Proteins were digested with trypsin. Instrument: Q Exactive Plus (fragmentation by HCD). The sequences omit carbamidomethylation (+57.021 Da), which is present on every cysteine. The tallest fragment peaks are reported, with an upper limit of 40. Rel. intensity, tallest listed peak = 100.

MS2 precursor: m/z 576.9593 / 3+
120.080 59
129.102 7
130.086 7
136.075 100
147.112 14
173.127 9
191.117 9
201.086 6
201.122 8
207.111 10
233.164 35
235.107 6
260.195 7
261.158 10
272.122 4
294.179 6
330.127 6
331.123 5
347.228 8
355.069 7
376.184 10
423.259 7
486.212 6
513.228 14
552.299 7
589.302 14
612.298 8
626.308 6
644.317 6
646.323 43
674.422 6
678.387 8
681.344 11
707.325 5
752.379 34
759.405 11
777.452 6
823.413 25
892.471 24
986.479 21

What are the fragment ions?
147.112 y1 +K | 260.195 y2 +L | 423.259 y3 +Y | 552.299 y4 +E | 681.344 y5 +E | 752.379 y6 +A | 823.413 y7 +A | 986.479 y8 +Y | 201.122 b2 +IS | 644.317 b7 | 129.102 y1-H2O | 130.086 y1-NH3 | 626.308 b7-H2O | 173.127 a2 | 201.086 AE internal | 207.111 YA-CO internal | 235.107 YA internal | 272.122 AAE internal | 330.127 AEE internal | 331.123 GSDA internal | 136.075 imm Y

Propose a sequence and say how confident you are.
ISIGSDAVYAAEEYLK
P(correct): 99%